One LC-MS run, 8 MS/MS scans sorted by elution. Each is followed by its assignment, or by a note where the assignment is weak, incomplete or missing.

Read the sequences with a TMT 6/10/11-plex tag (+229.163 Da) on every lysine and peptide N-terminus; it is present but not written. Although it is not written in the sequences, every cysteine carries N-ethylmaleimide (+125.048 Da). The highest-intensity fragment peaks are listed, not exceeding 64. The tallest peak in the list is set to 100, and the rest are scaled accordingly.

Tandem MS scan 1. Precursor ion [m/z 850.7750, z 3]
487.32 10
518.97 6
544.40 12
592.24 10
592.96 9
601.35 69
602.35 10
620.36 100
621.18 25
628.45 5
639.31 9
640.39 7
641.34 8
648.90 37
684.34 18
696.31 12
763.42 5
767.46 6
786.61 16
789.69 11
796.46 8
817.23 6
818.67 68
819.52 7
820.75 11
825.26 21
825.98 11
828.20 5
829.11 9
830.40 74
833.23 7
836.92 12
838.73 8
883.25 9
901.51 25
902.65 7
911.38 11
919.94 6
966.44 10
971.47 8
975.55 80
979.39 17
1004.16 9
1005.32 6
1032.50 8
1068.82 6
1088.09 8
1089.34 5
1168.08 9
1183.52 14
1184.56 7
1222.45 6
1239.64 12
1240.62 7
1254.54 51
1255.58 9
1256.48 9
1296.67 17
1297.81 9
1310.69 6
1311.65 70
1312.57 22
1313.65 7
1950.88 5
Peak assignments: 601.35 = y(4), 901.51 = y(7) +DGQ, 1239.64 = y(11), 620.36 = y(11)^2, 1296.67 = y(12) +G, 648.90 = y(12)^2, 684.34 = y(13)^2 +A, 1004.16 = y(20)^2, 1032.50 = y(21)^2 +G, 544.40 = b(4), 641.34 = b(5) +P, 979.39 = b(9), 1183.52 = b(11) +GF, 1254.54 = b(12) +A, 1311.65 = b(13) +G, 789.69 = b(16)^2 +PP(ox)G, 825.26 = b(17)^2 +A, 883.25 = b(18)^2 +D, 911.38 = b(19)^2 +G, 975.55 = b(20)^2 +Q, 1088.09 = b(23)^2 +PGA, 966.44 = b(20)-18^2, 487.32 = b(3) or y(3)-17, 696.31 = b(14)-18^2 or b(14)-17^2, 786.61 = y(15)^2 or y(6), 602.35 = y(4) iso1, 902.65 = y(7) iso1, 1184.56 = b(11) iso1, 1240.62 = y(11) iso1, 1255.58 = b(12) iso1, 1297.81 = y(12) iso1, 1312.57 = b(13) iso1
Putative peptide: GEAGPP(ox)GPAGFAGPP(ox)GADGQPGAK
Probability: 0.35

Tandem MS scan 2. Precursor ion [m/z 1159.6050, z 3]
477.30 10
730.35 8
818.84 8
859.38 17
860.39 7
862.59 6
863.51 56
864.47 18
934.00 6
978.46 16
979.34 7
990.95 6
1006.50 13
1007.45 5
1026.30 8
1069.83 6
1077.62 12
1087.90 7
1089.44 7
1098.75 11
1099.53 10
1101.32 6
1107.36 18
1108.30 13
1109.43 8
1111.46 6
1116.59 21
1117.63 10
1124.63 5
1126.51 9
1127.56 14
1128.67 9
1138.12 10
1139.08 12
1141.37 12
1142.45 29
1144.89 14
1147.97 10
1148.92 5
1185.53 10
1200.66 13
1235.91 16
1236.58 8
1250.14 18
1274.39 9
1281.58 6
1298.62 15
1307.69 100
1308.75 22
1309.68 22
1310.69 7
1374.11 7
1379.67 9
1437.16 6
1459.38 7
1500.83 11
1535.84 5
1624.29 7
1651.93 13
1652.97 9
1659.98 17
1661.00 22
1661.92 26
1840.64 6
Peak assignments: 477.30 = y(2) +TK, 863.51 = y(6), 1077.62 = y(8) +VN(deam), 1535.84 = y(10) +TK, 934.00 = y(13)^2 +TET, 990.95 = y(14)^2 +N, 1098.75 = y(17)^2 +GSA, 1142.45 = y(18)^2 +S, 1185.53 = y(19)^2 +S, 1236.58 = y(20)^2 +T, 1374.11 = y(22)^2 +EF, 1459.38 = y(24)^2 +GL, 730.35 = b(5), 859.38 = b(6) +E, 1006.50 = b(7) +F, 1281.58 = b(10) +TSS, 1200.66 = b(19)^2, 1250.14 = b(20)^2 +V, 1307.69 = b(21)^2 +N(deam), 1379.67 = b(23)^2 +GS, 1500.83 = b(25)^2 +LE, 1298.62 = b(21)-18^2, 978.46 = y(7) or a(7), 860.39 = b(6) iso1, 864.47 = y(6) iso1, 1007.45 = b(7) iso1
Putative peptide: SENGLEFTSSGSANTETTKVN(deam)GSLETK
Probability: 0.98
PTMs: deamidation on N21; Matched intensity: 50%; Source protein: Non-selective voltage-gated ion channel VDAC1 (Vdac1, Q60932)

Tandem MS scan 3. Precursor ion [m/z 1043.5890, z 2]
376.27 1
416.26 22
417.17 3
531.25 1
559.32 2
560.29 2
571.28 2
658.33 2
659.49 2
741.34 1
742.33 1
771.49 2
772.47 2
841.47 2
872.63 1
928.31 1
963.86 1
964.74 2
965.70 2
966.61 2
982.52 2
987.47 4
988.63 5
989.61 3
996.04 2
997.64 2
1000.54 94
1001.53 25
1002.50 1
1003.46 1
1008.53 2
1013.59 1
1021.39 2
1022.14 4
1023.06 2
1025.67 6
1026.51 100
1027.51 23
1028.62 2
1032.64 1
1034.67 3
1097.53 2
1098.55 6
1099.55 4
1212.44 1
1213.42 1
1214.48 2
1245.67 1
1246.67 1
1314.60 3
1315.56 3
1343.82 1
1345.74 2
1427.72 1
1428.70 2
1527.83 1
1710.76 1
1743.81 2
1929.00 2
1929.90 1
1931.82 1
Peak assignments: 1097.53 = y(7), 559.32 = b(3) +LSE, 771.49 = b(5) +VI, 987.47 = b(7) +TD
Putative peptide: LSEVITDTGVVCHK at M+2
Probability: 0.70

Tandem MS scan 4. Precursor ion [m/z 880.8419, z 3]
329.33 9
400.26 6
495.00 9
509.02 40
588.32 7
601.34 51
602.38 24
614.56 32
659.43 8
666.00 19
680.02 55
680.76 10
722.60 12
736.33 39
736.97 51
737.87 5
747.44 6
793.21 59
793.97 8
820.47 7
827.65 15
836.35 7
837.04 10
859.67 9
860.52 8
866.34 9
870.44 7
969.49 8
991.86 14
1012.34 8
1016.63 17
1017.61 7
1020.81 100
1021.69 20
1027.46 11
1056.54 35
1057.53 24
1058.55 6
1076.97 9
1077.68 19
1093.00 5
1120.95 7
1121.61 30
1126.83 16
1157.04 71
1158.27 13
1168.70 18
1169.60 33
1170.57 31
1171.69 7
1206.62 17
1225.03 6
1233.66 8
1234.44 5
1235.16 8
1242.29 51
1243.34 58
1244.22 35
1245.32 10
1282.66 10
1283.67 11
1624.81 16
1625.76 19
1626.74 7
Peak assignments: 601.34 = y(5), 870.44 = y(8) +N(-nh3)GD, 969.49 = y(9) +V, 1056.54 = y(10) +S, 1169.60 = y(11) +I, 1282.66 = y(12) +I, 1624.81 = y(15) +PNM, 991.86 = y(16)^2 +K, 1027.46 = y(17)^2 +A, 1093.00 = y(18)^2 +M, 1121.61 = y(19)^2 +G, 1157.04 = y(20)^2 +A, 329.33 = b(1) +V, 400.26 = b(2) +A, 588.32 = b(4) +GM, 659.43 = b(5) +A, 1016.63 = b(6) +K, 509.02 = b(6)^2, 614.56 = b(8)^2 +PN, 680.02 = b(9)^2 +M, 736.33 = b(10)^2 +I, 793.21 = b(11)^2 +I, 836.35 = b(12)^2 +S, 1020.81 = b(16)^2, 1076.97 = b(17)^2 +L, 1126.83 = b(18)^2 +V, 1233.66 = b(20)^2 +TI, 827.65 = b(12)-18^2, 602.38 = y(5) iso1, 1017.61 = b(6) iso1, 1057.53 = y(10) iso1, 1625.76 = y(15) iso1
Putative peptide: VAGMAKPNMIISVN(-nh3)GDLVTIR
Probability: 0.70

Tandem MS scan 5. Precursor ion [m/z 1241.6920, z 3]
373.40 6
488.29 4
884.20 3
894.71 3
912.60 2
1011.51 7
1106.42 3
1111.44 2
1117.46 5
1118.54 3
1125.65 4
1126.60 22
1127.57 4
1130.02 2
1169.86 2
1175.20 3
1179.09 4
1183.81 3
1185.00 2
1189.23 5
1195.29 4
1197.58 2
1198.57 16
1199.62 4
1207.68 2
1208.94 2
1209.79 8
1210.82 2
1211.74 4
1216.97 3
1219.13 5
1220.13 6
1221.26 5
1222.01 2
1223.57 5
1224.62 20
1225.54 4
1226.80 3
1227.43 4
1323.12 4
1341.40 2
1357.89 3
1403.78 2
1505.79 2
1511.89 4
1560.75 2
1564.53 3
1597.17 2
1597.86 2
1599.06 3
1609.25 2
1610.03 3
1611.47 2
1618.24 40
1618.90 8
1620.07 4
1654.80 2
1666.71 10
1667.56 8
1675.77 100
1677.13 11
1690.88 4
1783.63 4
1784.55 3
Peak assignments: 373.40 = y(3) +PTR, 488.29 = y(4) +D, 884.20 = y(12)^2, 912.60 = b(6), 1599.06 = b(10), 1511.89 = b(19)^2, 1618.24 = b(21)^2 +PD, 1675.77 = b(22)^2 +D, 1224.62 = b(9)-17, 1666.71 = b(22)-18^2, 1225.54 = b(9)-17 iso1
Putative peptide: LQSQLLSLEKEVEEYKNFRPDDPTR at M+1
Probability: 0.85
PTMs: only the fixed ones; Matched intensity: 46%; Source protein: Dynamin-2 (Dnm2, P39054)

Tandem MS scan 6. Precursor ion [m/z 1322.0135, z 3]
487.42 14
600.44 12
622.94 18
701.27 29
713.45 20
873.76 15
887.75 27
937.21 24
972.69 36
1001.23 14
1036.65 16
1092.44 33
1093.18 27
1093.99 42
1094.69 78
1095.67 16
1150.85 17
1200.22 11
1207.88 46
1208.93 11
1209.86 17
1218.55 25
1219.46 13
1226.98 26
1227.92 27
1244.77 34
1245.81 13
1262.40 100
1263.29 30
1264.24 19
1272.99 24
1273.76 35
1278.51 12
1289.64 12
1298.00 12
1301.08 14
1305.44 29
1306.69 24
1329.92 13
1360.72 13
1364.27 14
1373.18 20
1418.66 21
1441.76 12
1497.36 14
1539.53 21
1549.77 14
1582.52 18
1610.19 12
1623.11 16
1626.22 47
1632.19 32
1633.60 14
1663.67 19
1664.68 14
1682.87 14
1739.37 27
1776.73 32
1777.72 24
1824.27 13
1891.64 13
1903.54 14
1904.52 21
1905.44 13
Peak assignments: 701.27 = y(6), 1218.55 = y(10), 1305.44 = y(11) +S, 1418.66 = y(12) +L, 1549.77 = y(13) +M, 1663.67 = y(14) +N, 1776.73 = y(15) +I, 1891.64 = y(16) +D, 1582.52 = y(26)^2, 1626.22 = y(27)^2 +S, 1824.27 = y(31)^2, 487.42 = b(3) +SAV, 600.44 = b(4) +L, 713.45 = b(5) +I, 1244.77 = b(8) +SSK, 622.94 = b(8)^2, 937.21 = b(13)^2, 972.69 = b(14)^2 +A, 1001.23 = b(15)^2 +G, 1036.65 = b(16)^2 +A, 1093.99 = b(17)^2 +D, 1150.85 = b(18)^2 +I, 1207.88 = b(19)^2 +N, 1272.99 = b(20)^2 +M, 1329.92 = b(21)^2 +L, 1373.18 = b(22)^2 +S, 1632.19 = b(26)^2, 1364.27 = b(22)-18^2, 1219.46 = y(10) iso1, 1245.81 = b(8) iso1, 1664.68 = y(14) iso1, 1777.72 = y(15) iso1
Putative peptide: SAVLISSKPGCFVAGADINMLSSCTTPQEATR at M+1
Probability: 0.55
Other contenders: SAVLISSKPGCFVAGADIN(deam)MLSSCTTPQEATR, 0.30
Deamidation and a 13C precursor both add about 1 Da.
Source protein: Trifunctional enzyme subunit alpha, mitochondrial (Hadha, Q8BMS1)

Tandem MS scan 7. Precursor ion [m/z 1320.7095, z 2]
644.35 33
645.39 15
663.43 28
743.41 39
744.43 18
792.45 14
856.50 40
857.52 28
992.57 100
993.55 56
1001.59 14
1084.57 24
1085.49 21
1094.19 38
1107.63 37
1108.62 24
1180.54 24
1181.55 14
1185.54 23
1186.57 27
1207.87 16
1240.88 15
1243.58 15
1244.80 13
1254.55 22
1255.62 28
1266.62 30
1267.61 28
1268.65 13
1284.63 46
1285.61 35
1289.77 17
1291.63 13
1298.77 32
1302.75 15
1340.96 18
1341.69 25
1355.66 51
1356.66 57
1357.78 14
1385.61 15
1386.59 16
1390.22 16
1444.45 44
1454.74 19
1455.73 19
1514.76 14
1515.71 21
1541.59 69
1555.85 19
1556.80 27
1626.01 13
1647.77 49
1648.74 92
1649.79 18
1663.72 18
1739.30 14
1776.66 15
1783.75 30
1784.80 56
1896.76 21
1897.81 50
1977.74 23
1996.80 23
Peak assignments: 663.43 = y(4), 792.45 = y(5) +E, 992.57 = y(7) +SL, 1107.63 = y(8) +D, 1254.55 = y(9) +F, 1355.66 = y(10) +T, 1454.74 = y(11) +V, 1555.85 = y(12) +T, 1783.75 = y(13) +C, 644.35 = b(4), 743.41 = b(5) +V, 856.50 = b(6) +L, 1084.57 = b(7) +C, 1185.54 = b(8) +T, 1284.63 = b(9) +V, 1385.61 = b(10) +T, 1647.77 = b(12) +FD, 1266.62 = b(9)-18, 1514.76 = b(11)-18, 1515.71 = b(11)-17, 744.43 = b(5) iso1, 857.52 = b(6) iso1, 993.55 = y(7) iso1, 1108.62 = y(8) iso1, 1285.61 = b(9) iso1, 1455.73 = y(11) iso1
Putative peptide: GQTQVLCTVTFDSLESSIK at M+1
Probability: 0.99
PTMs: only the fixed ones; Matched intensity: 46%; Source protein: Polyribonucleotide nucleotidyltransferase 1, mitochondrial (Pnpt1, Q8K1R3)

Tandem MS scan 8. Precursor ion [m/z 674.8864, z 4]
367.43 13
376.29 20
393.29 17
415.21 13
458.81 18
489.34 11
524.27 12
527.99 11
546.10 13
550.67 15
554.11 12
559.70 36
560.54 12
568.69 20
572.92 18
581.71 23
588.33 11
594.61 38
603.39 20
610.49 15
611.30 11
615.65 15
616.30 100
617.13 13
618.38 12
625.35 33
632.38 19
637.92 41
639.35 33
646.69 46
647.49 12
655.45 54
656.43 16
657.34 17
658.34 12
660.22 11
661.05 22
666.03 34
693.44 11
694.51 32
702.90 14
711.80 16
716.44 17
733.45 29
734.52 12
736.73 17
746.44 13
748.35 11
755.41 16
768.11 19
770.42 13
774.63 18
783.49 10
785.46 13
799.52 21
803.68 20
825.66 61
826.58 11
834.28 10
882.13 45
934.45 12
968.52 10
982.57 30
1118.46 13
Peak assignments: no ion series assigned
Putative peptide: not identified

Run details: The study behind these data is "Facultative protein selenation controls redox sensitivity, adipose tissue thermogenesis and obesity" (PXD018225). Derived from Mus musculus. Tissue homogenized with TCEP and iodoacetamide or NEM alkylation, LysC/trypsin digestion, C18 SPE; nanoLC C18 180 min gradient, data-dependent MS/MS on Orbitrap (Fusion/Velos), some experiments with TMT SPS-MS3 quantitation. Peptides were produced with trypsin as the protease. Which instrument and fragmentation? LTQ Orbitrap Velos and CID. Fragments were measured at unit resolution, so match them within 0.5 m/z.